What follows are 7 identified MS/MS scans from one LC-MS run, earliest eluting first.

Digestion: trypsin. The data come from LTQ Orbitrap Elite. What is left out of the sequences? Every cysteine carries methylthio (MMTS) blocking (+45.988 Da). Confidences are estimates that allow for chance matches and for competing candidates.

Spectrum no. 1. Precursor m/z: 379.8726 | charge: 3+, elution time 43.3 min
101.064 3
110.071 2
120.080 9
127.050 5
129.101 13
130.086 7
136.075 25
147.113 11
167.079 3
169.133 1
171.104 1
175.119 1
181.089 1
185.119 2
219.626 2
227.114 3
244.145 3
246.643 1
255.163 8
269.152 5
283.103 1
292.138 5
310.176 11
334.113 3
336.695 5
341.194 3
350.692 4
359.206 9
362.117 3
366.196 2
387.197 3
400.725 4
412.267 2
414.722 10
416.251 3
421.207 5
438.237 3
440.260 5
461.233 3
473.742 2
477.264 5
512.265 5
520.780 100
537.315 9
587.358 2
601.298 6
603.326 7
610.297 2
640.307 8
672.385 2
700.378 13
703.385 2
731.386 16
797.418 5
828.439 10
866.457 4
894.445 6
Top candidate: PSRPVYQYK
P(correct): 99%
Residues whose order the peaks leave open: none
Annotated peaks: y1-H2O (129.101), y1-NH3 (130.086), Imm-Y (136.075), y1 (147.113), b2-H2O (167.079), b4²⁺ (219.626), y2 (310.176), b3 (341.194), b6²⁺ (350.692), b7²⁺ (414.722), y3-NH3 (421.207), int. SRPV (440.260), y7²⁺ (477.264), y8-NH3²⁺ (512.265), y8²⁺ (520.780), b5 (537.315), y4 (601.298), a6 (672.385), b6 (700.378), y6 (797.418), b7 (828.439)

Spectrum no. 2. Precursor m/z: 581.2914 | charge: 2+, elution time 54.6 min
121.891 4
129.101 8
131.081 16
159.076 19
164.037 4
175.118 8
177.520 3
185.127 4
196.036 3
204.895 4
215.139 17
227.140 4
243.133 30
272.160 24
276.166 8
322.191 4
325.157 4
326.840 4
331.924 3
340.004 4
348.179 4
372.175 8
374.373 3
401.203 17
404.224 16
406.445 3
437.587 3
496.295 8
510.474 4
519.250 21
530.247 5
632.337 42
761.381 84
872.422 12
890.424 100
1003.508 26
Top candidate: SALEELN(deam)QTR
P(correct): 95%
Residues whose order the peaks leave open: S1-A2
Annotated peaks: a2 (131.081), b2 (159.076), y1 (175.118), int. AL (185.127), int. LE-CO (215.139), int. LE (243.133), b3 (272.160), y2 (276.166), int. LEE (372.175), b4 (401.203), y3 (404.224), y4 (519.250), b5 (530.247), y5 (632.337), y6 (761.381), y7-H2O (872.422), y7 (890.424), y8 (1003.508)

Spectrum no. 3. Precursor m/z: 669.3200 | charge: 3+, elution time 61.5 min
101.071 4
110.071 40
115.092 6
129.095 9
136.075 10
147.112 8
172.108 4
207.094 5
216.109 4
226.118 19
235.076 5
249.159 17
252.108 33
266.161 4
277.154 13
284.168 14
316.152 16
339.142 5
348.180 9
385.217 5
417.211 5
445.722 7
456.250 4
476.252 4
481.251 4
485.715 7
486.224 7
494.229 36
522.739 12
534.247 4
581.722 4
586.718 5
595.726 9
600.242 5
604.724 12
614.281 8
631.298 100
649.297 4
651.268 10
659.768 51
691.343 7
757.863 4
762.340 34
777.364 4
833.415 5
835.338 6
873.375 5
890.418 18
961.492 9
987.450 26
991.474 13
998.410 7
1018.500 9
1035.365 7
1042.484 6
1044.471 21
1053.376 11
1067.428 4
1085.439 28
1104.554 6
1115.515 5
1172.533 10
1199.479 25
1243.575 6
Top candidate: VYTQAGAAAGAGPQMPNMNR isolated at M+1
P(correct): 90%
Residues whose order the peaks leave open: V1-A7, P13-Q14, N17-R20
Annotated peaks: Imm-Q (101.071), Imm-Y (136.075), int. PQ (226.118), y5²⁺ (316.152), y8-NH3²⁺ (485.715), y8²⁺ (494.229), y9²⁺ (522.739), y4 (534.247), y5-NH3 (614.281), y5 (631.298), y13-NH3²⁺ (649.297), b7 (691.343), y6 (762.340), b9 (833.415), y7-NH3 (873.375), b11 (961.492), y8 (987.450), b12 (1018.500), y9 (1044.471), y10 (1115.515), y11 (1172.533), y12 (1243.575)

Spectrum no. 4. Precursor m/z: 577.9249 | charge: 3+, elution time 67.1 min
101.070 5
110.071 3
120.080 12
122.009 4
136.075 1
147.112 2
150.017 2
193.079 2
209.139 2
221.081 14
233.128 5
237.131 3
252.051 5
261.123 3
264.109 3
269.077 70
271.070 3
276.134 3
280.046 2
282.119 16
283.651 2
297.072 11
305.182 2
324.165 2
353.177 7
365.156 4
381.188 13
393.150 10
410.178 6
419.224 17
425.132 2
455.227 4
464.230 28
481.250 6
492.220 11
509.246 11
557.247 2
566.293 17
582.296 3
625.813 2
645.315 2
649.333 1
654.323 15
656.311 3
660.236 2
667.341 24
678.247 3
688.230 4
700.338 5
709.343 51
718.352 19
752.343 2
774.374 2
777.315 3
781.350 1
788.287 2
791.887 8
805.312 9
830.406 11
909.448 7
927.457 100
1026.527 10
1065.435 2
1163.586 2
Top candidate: CFQGSHVPYTFGGGTK
P(correct): 99%
Residues whose order the peaks leave open: G14-T15
Annotated peaks: Imm-Q (101.070), Imm-H (110.071), Imm-F (120.080), a1 (122.009), Imm-Y (136.075), y1 (147.112), int. PY-CO (233.128), int. PY (261.123), int. GSH-H2O (264.109), a2 (269.077), int. FQ (276.134), int. GSH (282.119), y6²⁺ (283.651), b2 (297.072), y3 (305.182), int. SHV (324.165), int. GSHV (381.188), int. QGSH (410.178), y5 (419.224), b3 (425.132), y9-H2O²⁺ (455.227), y9²⁺ (464.230), y6 (566.293), y11²⁺ (582.296), y12²⁺ (625.813), y13-H2O²⁺ (645.315), y7-H2O (649.333), y13²⁺ (654.323), y7 (667.341), b6-H2O (688.230), y14-H2O²⁺ (709.343), y14²⁺ (718.352), a7 (777.315), b7-NH3 (788.287), y15²⁺ (791.887), b7 (805.312), y8 (830.406), y9-H2O (909.448), y9 (927.457), y10 (1026.527), b9 (1065.435), y11 (1163.586)

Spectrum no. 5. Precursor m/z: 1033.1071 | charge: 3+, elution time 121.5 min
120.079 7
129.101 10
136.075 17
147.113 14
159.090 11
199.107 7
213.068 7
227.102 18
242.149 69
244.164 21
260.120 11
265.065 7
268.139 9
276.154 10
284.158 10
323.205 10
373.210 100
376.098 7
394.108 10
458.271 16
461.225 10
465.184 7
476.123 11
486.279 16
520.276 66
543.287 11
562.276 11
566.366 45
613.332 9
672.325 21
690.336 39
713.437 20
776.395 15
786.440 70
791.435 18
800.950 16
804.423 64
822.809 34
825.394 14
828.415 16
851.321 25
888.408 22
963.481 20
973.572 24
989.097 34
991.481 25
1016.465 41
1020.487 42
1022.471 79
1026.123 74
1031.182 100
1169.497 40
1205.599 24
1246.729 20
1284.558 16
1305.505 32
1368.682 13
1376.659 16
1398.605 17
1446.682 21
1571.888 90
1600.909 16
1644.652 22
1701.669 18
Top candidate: LQMIGPGMYSQSTGPCNDCGGDGTIFPEK isolated at M+2
P(correct): 90%
Residues whose order the peaks leave open: L1-Q2, M3-I4, P6-M8, S10-T13, P15-D18, G21-D22, G23-I25
Annotated peaks: Imm-F (120.079), y1-H2O (129.101), Imm-Y (136.075), y1 (147.113), b2 (242.149), y2 (276.154), y3 (373.210), b4 (486.279), y4 (520.276), b5 (543.287), y7 (791.435), y15²⁺ (822.809), b8 (828.415), y16²⁺ (851.321), y9 (963.481), b9 (991.481), y10 (1020.487), y11 (1169.497), y25²⁺ (1305.505), b13-H2O (1376.659), y16 (1701.669)

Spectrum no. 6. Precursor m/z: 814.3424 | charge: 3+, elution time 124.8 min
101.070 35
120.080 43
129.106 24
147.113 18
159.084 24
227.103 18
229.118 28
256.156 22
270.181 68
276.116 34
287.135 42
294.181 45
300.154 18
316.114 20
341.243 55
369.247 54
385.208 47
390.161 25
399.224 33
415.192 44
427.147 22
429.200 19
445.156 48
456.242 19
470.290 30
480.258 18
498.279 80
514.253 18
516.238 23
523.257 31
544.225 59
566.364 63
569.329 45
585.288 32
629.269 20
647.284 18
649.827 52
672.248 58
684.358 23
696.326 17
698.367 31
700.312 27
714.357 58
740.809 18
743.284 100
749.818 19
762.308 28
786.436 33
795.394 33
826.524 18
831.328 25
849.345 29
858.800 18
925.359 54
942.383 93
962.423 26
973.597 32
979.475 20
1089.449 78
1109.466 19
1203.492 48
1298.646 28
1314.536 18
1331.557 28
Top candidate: TGQQTMDSLM(ox)QNFQAACNDFK isolated at M+1
P(correct): 99%
Residues whose order the peaks leave open: T1-Q3, Q14-A15, N18-D19
Annotated peaks: Imm-Q (101.070), Imm-F (120.080), y1 (147.113), b3 (287.135), y2 (294.181), b4 (415.192), b5 (516.238), y4 (523.257), b6-H2O (629.269), b6 (647.284), y5 (672.248), y6 (743.284), b7 (762.308), b8-H2O (831.328), b8 (849.345), y8-NH3 (925.359), y8 (942.383), b9 (962.423), y9 (1089.449), b10 (1109.466), y10 (1203.492), y11-NH3 (1314.536), y11 (1331.557)

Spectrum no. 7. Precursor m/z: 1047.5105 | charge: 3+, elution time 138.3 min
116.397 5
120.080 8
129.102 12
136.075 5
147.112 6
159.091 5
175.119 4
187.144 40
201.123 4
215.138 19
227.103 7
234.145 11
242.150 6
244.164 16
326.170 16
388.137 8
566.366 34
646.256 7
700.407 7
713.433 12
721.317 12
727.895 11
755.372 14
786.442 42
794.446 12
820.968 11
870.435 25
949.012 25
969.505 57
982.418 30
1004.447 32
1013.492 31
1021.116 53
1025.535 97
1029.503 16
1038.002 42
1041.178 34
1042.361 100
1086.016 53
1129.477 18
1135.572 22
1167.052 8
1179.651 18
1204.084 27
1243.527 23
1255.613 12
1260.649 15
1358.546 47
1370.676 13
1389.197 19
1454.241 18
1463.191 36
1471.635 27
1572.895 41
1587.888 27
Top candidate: TIFEELHVPIKFDVLDNFNFENDESK isolated at M+1
P(correct): 99%
Residues whose order the peaks leave open: F3-L6, P9-I10, K11-F12, D13-V14, N19-D23
Annotated peaks: Imm-F (120.080), y1-H2O (129.102), y1 (147.112), a2 (187.144), b2 (215.138), y2 (234.145), int. PIKFDV (700.407), b12²⁺ (727.895), b7 (870.435), b16²⁺ (949.012), b8 (969.505), y8 (982.418), y25³⁺ (1013.492), p-H2O³⁺ (1041.178), y18²⁺ (1086.016), y9 (1129.477), y19²⁺ (1135.572), b10 (1179.651), y20²⁺ (1204.084), y10 (1243.527), y11 (1358.546), b23²⁺ (1389.197), y24²⁺ (1463.191), y12 (1471.635)